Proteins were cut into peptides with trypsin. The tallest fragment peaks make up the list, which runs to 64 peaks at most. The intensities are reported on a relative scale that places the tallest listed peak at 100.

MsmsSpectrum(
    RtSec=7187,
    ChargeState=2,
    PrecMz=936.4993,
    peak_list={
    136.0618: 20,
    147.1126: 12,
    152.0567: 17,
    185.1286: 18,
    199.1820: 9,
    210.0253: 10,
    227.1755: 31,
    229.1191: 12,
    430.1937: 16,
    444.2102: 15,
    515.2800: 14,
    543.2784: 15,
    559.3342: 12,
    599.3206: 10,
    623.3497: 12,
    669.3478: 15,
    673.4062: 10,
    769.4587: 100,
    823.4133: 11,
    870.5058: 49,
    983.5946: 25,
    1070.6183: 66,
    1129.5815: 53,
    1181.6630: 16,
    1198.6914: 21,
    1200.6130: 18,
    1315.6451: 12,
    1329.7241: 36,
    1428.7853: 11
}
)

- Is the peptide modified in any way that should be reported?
  Negative.

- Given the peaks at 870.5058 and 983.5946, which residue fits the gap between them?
  The spacing of 113.0888 matches leucine or isoleucine (L/I), whose residue mass is 113.0841.

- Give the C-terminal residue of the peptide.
  K (lysine).

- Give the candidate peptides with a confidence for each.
  #1 ALGSDVMQSLTPGQQVIK: 99%

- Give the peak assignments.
  147.1126 y_1+
769.4587 y_7+
870.5058 y_8+
983.5946 y_9+
1070.6183 y_10+
1198.6914 y_11+
1329.7241 y_12+
1428.7853 y_13+
185.1286 b_2+
444.2102 b_5+
543.2784 b_6+
1200.6130 b_12+
1181.6630 y_11-NH3+
515.2800 a_6+
623.3497 int(PGQQVI)

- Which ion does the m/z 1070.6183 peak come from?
  The identity of the m/z 1070.6183 peak is y_10+: the last 10 residues (SLTPGQQVIK), charge 1+.